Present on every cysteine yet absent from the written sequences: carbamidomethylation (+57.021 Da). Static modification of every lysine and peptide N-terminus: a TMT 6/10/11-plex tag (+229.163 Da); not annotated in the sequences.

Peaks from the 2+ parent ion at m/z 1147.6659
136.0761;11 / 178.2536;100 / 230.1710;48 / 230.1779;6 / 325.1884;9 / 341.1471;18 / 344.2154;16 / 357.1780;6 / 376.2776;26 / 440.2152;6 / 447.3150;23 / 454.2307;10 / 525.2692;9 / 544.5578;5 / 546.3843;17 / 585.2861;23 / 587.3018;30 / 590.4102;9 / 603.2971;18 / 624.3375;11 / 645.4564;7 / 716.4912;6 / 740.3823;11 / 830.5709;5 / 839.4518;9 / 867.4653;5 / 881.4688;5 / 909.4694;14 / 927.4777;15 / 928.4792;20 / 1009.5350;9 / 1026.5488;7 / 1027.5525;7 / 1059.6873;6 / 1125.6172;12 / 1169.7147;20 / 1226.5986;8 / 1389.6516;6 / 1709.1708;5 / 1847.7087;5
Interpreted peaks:
y1	376.2776
y2	447.3150
y3	546.3843
y4	645.4564
y5	716.4912
y10	1169.7147
b1	344.2154
b3	587.3018
b6	927.4777
b7	1026.5488
b8	1125.6172
b6-18	909.4694
int(VPAG)	325.1884
int(PAGD)	341.1471
int(AGDI)	357.1780
int(PAGDI)	454.2307
int(PAGDIA)	525.2692
whole tag	230.1710
b7 iso1	1027.5525
First choice: NQDP[+15.9949]VQVVPAGDIAVVAK 0.65
Observed mass: 2293.317 Da

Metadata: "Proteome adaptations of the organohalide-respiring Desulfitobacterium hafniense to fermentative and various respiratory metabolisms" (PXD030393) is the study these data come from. organism=Desulfitobacterium hafniense DCB-2. Recorded for this sample: strain: DCB-2; material: cells; extract: OFF-Gel peptide fraction; fraction: 01. Proteolysis was carried out with trypsin. Which instrument and fragmentation? Orbitrap Fusion Lumos and HCD.